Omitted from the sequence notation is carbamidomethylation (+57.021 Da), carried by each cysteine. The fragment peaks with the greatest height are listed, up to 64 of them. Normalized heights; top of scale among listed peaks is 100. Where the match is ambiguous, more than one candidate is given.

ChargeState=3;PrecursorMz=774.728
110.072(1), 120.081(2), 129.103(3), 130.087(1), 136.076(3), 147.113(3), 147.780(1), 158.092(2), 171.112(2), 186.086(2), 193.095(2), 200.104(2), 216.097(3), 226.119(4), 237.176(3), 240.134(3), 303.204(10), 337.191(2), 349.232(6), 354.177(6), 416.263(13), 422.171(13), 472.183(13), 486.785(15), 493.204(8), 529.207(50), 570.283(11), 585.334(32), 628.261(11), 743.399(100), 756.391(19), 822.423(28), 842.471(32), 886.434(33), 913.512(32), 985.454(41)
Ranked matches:
1) GAGEALASEQAPGAGAAAVGTPAAAQK [good]
Molecular formula: C97H160N30O36
Intensity explained: 54%
Stretches of unproven order: G1-G3, E4-A7, S8-A11, P12-A17, G20-T21, P22-Q26
Fragment assignments:
129.103,y_1-H2O+
130.087,y_1-NH3+
147.113,y_1+
158.092,a_3+
171.112,internal AV
186.086,b_3+
200.104,internal QA
226.119,internal APG
240.134,internal PAA
354.177,internal QAPG
570.283,b_7+
585.334,y_6+
743.399,y_8+
842.471,y_9+
913.512,y_10+
985.454,b_11+

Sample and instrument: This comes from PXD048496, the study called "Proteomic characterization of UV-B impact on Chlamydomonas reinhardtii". Taxon: Chlamydomonas reinhardtii. Conditions of this sample: material: cells, membrane-enriched pellet; treatment: control (UV-B blocked); time: 16 h; medium: High Salt Medium. Protease for the digest: trypsin. The measurements were made on Q Exactive HF.